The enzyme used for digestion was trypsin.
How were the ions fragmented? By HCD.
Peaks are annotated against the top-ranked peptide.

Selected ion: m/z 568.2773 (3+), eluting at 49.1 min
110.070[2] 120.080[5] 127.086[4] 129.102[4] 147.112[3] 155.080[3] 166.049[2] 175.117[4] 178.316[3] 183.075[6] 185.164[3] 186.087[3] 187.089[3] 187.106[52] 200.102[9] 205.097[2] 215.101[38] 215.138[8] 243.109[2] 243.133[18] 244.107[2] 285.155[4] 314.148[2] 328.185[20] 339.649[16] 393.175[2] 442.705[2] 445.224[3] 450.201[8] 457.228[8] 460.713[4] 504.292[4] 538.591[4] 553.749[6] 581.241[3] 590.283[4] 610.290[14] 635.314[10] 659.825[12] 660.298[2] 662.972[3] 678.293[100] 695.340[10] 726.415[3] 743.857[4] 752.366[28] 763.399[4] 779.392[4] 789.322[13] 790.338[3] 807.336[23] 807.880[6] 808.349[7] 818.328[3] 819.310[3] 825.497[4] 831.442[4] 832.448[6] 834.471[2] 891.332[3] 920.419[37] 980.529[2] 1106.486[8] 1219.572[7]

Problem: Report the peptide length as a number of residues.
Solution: 14 amino acid residues.

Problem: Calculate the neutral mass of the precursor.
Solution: 1701.810 Da, found by subtracting 1.00728 from the m/z and multiplying the difference by 3.

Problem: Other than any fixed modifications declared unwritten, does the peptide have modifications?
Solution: Yes, as follows: N-ethylmaleimide on C7.

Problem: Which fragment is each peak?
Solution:
752.366 y12++
610.290 y9++
659.825 y10++
635.314 y5
695.340 y11++
200.102 b2
1106.486 y8
1219.572 y9
183.075 b2-NH3
807.880 y13-NH3++
553.749 y8++
120.080 imm F
285.155 internal-NAV
763.399 y6
175.117 y1
743.857 y12-NH3++
314.148 b3

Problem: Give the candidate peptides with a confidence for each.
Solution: AQNAVIC(+125.05)DKPTFDR 0.99